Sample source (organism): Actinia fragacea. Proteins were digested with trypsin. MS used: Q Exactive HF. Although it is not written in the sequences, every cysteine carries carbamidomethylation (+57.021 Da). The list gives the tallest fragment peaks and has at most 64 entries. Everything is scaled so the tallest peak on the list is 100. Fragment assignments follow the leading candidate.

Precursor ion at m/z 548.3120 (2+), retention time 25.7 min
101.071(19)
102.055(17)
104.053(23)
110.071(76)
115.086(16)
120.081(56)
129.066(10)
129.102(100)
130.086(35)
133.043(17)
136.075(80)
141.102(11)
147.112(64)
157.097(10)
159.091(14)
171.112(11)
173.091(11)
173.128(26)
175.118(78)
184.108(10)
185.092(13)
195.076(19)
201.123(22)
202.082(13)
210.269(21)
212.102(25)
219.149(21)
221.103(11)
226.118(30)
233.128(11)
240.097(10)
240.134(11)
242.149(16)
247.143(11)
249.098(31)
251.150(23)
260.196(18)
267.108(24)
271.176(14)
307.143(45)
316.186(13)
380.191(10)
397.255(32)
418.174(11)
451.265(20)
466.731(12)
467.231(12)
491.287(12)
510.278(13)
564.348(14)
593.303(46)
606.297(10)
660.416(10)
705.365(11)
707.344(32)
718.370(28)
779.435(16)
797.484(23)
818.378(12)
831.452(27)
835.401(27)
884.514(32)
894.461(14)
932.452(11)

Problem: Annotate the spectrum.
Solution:
147.112: y1 +K
260.196: y2 +I
397.255: y3 +H
797.484: y7
884.514: y8 +S
491.287: y9++ +P
212.102: b2 +NP
129.102: y1-H2O
130.086: y1-NH3
195.076: b2-NH3
184.108: a2
451.265: internal SLIH
110.071: immonium H

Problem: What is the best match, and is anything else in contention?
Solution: NPSSSLIHIK
Estimated confidence: firm, 99%

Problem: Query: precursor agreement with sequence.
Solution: Calc. m/z 548.3115, error +0.9 ppm.

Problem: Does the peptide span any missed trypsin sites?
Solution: No missed cleavages.

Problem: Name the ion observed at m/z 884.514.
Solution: The ion y8 gives the peak at m/z 884.514; it corresponds to the last 8 residues (SSSLIHIK), charge 1+.